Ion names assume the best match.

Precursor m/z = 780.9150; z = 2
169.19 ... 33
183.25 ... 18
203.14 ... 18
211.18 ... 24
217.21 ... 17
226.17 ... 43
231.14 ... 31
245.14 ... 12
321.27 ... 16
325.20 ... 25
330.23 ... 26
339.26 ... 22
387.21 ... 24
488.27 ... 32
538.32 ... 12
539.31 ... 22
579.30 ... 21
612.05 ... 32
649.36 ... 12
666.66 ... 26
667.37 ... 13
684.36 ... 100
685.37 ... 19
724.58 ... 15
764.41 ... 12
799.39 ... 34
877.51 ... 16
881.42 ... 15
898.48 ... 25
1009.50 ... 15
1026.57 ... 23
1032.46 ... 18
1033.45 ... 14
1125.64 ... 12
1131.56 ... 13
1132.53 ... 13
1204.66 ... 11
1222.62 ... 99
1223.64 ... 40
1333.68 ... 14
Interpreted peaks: 387.21: y3 +HCK; 488.27: y4 +T; 684.36: y6 +PV; 799.39: y7 +D; 898.48: y8 +V; 1026.57: y9 +Q; 1125.64: y10 +V; 1222.62: y11 +P; 612.05: y11^2; 724.58: y13^2 +PQ; 211.18: b2 +LP; 339.26: b3 +Q; 877.51: b8; 667.37: y6-NH3; 881.42: y8-NH3; 1009.50: y9-NH3; 1204.66: y11-H2O; 1333.68: y12-NH3; 321.27: b3-H2O; 183.25: a2; 685.37: y6 isotope; 1223.64: y11 isotope
Putative IDs:
1) LPQPVQVDPVTHCK (99%)
PTMs: none
Molecular formula: C69H113N19O20S
Matched intensity: 63%
Bond coverage: 10 of 13
Source protein: Integrin beta-1 (Itgb1, P09055)
Position in protein: 679-692
Observed mass: 1559.815 Da

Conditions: The sample under study is from Mus musculus. The sample: material: pancreatic cancer cells; genotype: wild type (parental); extract: cell surface biotinylation enrichment. The proteins were cleaved with trypsin. Fragmentation: HCD; instrument: Orbitrap Fusion Lumos. Low-resolution MS/MS; allow 0.5 m/z on fragment masses.